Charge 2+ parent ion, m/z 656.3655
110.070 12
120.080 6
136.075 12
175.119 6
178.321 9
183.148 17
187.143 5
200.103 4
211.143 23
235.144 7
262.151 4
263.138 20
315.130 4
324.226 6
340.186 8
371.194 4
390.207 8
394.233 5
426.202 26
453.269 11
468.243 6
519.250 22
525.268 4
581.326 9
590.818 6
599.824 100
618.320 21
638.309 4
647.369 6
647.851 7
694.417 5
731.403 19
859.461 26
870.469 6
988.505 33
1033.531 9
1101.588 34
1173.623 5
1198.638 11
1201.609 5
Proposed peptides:
- LPLEQLVEQSR: 99%
PTMs: none
Chemical formula: C57H98N16O19
Calculated mass: 1310.7194 Da
Error: -2.3 ppm
Share of listed intensity explained: 72%
Cleavages seen: 10 of 10
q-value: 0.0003
Observed mass: 1310.716 Da
Residues the ladder does not order: none
Peaks accounted for: y1+ 175.119, y2+ 262.151, y3+ 390.207, y4+ 519.250, y5+ 618.320, y6+ 731.403, y7+ 859.461, y8+ 988.505, y9+ 1101.588, y10+ 1198.638, y10++ 599.824, b2+ 211.143, b3+ 324.226, b4+ 453.269, b5+ 581.326, b6+ 694.417, y10-H2O++ 590.818, a2+ 183.148, precursor-NH3++ 647.851, int(PLE) 340.186, int(LEQ) 371.194, int(PLEQ) 468.243

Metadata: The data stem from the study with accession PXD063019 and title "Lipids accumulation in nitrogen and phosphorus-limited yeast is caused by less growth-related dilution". Organisms in this study: Yarrowia lipolytica and Rhodotorula toruloides. Conditions of this sample: strain: IFO0880; material: cells; method: label-free data-dependent acquisition, Orbitrap Fusion Lumos. Enzyme used for proteolysis: trypsin. The method of fragmentation was HCD.